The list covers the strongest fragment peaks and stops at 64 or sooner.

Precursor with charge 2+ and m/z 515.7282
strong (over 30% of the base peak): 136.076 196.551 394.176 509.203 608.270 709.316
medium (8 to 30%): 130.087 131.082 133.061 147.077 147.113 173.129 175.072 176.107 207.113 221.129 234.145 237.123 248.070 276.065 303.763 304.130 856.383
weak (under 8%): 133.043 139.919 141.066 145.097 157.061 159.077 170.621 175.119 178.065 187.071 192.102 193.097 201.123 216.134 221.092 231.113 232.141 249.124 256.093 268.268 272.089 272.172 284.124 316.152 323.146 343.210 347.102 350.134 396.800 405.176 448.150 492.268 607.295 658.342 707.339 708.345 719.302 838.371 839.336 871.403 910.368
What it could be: {"SSFTVDC[+57.0215]SK": 0.99}
Mods: carbamidomethylation on C7
Formula: C42H67N11O17S
Theoretical neutral mass: 1029.4437 Da
Backbone bonds with an ion: 7 of 8
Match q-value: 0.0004
Protein's organism: Equus caballus
Neutral mass: 1029.442 Da
Stretches of unproven order: none
Peak assignments:
- 147.11: y1
- 234.15: y2
- 394.18: y3
- 509.20: y4
- 608.27: y5
- 709.32: y6
- 856.38: y7
- 175.07: b2
- 130.09: y1-NH3
- 216.13: y2-H2O
- 838.37: y7-H2O
- 157.06: b2-H2O
- 304.13: b3-H2O
- 405.18: b4-H2O
- 147.08: a2
- 173.13: internal-TV-CO
- 201.12: internal-TV
- 221.13: internal-FT-CO
- 231.11: internal-FT-H2O
- 248.07: internal-C[+57.0215]S
- 249.12: internal-FT
- 276.07: internal-DC[+57.0215]
- 316.15: internal-TVD
- 133.04: imm(C(cam))

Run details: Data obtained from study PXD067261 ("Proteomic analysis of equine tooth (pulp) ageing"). Source organism: Equus caballus. Recorded for this sample: material: dental pulp of cheek tooth; extract: guanidine hydrochloride extract. Proteins were subjected to digestion with trypsin. Measurements were performed with Q Exactive HF as the instrument.